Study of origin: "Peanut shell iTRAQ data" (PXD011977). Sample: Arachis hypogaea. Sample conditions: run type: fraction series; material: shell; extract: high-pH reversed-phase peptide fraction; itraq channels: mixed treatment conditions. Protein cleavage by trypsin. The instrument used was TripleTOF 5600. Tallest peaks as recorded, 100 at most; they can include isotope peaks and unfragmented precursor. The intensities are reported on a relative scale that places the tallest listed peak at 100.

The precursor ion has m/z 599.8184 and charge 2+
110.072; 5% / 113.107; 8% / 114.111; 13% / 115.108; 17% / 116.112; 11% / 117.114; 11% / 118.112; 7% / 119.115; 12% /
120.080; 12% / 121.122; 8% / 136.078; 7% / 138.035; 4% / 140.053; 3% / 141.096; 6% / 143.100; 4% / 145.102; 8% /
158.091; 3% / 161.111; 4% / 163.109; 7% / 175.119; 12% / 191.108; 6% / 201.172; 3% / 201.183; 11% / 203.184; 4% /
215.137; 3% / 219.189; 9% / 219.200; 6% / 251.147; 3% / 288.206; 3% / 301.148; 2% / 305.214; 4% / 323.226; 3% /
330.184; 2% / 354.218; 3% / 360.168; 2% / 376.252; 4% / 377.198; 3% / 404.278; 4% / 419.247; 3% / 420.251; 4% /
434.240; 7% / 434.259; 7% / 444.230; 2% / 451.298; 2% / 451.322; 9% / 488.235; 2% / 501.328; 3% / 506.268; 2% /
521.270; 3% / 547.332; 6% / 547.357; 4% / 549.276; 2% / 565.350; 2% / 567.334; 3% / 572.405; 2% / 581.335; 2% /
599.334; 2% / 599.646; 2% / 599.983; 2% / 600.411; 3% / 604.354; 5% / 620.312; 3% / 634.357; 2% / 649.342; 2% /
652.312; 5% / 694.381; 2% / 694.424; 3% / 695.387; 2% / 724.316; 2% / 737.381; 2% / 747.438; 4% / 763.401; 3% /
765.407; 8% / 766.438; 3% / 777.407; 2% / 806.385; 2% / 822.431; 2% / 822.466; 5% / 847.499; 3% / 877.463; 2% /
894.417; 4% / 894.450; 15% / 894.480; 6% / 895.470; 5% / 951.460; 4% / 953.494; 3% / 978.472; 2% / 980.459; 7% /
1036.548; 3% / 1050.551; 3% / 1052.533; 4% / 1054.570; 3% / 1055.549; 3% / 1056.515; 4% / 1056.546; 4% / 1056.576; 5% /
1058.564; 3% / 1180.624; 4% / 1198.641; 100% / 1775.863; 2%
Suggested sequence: (+304.21)-ELFQMAR
Conf.: 90%
Mods: an iTRAQ 8-plex tag on the N-terminus
Precursor error: -21.7 ppm
Cleavages seen: 5 of 6
Measured neutral mass: 1197.622 Da
Annotated peaks: tag reporter = 115.108; tag reporter = 114.111; tag reporter = 119.115; y1 = 175.119; tag reporter = 117.114; tag reporter = 116.112; tag reporter = 121.122; y6 = 765.407; tag reporter = 113.107; b1 = 434.259; tag reporter = 118.112; b2 = 547.332; y5 = 652.312; b4 = 822.466; tag ion = 305.214; y1-NH3 = 158.091; y3 = 377.198; b5 = 953.494; y3-NH3 = 360.168; y4-NH3 = 488.235